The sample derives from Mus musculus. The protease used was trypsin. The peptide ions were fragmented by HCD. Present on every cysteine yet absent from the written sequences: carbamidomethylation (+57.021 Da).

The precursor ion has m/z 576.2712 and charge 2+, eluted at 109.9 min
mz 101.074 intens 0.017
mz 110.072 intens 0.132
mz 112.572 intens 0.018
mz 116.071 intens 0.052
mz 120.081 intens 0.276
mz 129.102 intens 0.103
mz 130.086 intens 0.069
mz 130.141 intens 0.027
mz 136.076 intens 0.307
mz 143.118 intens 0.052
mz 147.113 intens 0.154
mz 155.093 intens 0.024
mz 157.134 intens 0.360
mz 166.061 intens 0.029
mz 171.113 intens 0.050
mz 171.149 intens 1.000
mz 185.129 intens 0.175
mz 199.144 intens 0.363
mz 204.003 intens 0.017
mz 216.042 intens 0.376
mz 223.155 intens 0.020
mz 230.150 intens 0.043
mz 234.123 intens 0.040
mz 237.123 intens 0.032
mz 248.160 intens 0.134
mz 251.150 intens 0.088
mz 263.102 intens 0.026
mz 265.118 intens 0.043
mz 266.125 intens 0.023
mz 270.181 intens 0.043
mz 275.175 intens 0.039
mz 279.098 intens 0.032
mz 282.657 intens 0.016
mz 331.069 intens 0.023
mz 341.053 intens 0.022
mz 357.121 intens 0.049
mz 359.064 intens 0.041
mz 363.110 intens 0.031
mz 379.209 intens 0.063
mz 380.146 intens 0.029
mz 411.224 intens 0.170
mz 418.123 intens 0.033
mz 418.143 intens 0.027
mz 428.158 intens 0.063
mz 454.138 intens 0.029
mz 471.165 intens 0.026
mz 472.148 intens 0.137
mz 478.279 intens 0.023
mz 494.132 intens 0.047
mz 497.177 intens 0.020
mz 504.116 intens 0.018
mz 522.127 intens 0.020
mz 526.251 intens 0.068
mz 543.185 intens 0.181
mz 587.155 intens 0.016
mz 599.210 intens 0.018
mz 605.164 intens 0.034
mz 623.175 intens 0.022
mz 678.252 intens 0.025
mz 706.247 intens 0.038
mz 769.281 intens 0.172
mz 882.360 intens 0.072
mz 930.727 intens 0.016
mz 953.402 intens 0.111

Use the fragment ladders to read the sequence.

The precursor is at m/z 576.2712, its charge is 2+, and its neutral mass is 1150.528 Da.

y-ion ladder, read starting at the C-terminus, from H2O plus a proton (19.018):
y1 147.113: +128.095 = K
y2 248.160: +101.047 = T
y3 411.224: +163.064 = Y
y4 526.251: +115.027 = D
y5 769.281: +243.030 = Y(+79.97)
y6 882.360: +113.079 = L/I
y7 953.402: +71.042 = A
Going from the last y ion to the whole peptide (MH+): 198.13 = tentatively V + V

b ladder, starting at 1.007 for a proton, read from the N-terminus:
b2 199.144: +198.137 = tentatively V + V
b3 270.181: +71.037 = A

From these steps alone: {198.137}ALY(+79.97)DYTK. Leu and Ile weigh the same, so both are written L.

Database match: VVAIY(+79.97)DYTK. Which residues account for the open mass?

198.137 = VV (calculated 198.137)
The whole peptide comes to 1150.531 Da, against 1150.528 measured.

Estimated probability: 99%
What each peak is: a2 171.15, imm Y(ph) 216.04, b2 199.14, AI-CO internal 157.13, imm Y 136.08, AIY(+79.97)D internal 543.19, AI internal 185.13, y5 769.28, y3 411.22, y1 147.11, IY(+79.97)D internal 472.15, y2 248.16, y7 953.40, y1-H2O 129.10, y6 882.36, y1-NH3 130.09, y4 526.25, AIY(+79.97) internal 428.16, VA-CO internal 143.12, VA internal 171.11, IY(+79.97) internal 357.12, b3 270.18, y2-H2O 230.15, YT internal 265.12, Y(+79.97)D internal 359.06, DY internal 279.10, YT-CO internal 237.12, DYT internal 380.15, Y(+79.97)D-CO internal 331.07, Y(+79.97)DYT internal 623.18, Y(+79.97)DY internal 522.13